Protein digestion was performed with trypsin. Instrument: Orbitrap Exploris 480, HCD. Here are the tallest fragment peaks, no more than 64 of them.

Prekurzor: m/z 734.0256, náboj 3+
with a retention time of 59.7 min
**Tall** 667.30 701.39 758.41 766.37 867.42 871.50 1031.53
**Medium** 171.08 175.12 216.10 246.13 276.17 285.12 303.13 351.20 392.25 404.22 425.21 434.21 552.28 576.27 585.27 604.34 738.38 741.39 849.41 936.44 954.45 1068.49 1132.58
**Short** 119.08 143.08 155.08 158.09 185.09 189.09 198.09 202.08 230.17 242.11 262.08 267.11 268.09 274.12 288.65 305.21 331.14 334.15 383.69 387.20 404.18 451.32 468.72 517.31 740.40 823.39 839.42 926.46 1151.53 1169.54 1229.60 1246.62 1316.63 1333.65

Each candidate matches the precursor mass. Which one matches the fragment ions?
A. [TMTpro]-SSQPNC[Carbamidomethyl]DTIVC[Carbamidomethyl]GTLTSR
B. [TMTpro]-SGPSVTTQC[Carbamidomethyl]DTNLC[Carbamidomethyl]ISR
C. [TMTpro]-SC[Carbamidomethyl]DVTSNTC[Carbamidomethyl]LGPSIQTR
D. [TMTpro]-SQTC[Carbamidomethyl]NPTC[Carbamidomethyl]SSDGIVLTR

Chosen: C ([TMTpro]-SC[Carbamidomethyl]DVTSNTC[Carbamidomethyl]LGPSIQTR). b and y ion matches: 2 for A, 2 for B, 21 for C and 3 for D.

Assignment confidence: secure, 99%
Labelled peaks: internal GP = 155.08; y1-NH3 = 158.09; internal TS-H2O = 171.08; y1 = 175.12; internal PS = 185.09; internal TS = 189.09; internal NT-H2O = 198.09; internal SN = 202.08; internal NT = 216.10; internal GPS = 242.11; internal C[Carbamidomethyl]L-CO = 246.13; internal TC[Carbamidomethyl] = 262.08; internal C[Carbamidomethyl]L = 274.12; y2 = 276.17; internal TSN-H2O = 285.12; internal TSN = 303.13; tag ion = 305.21; internal C[Carbamidomethyl]LG = 331.14; y6^2 = 351.20; y3-NH3 = 387.20; b1 = 392.25; internal TSNT = 404.18; y3 = 404.22; y4 = 517.31; b2 = 552.28; y5 = 604.34; b3 = 667.30; y6 = 701.39; a4 = 738.38; y7-H2O = 740.40; y7-NH3 = 741.39; y7 = 758.41; b4 = 766.37; a5 = 839.42; b5-H2O = 849.41; b5 = 867.42; y8 = 871.50; a6 = 926.46; b6-H2O = 936.44; b6 = 954.45; y9 = 1031.53; b7 = 1068.49; y10 = 1132.58; b8-H2O = 1151.53; b8 = 1169.54; y11-NH3 = 1229.60; y11 = 1246.62; y12-NH3 = 1316.63; y12 = 1333.65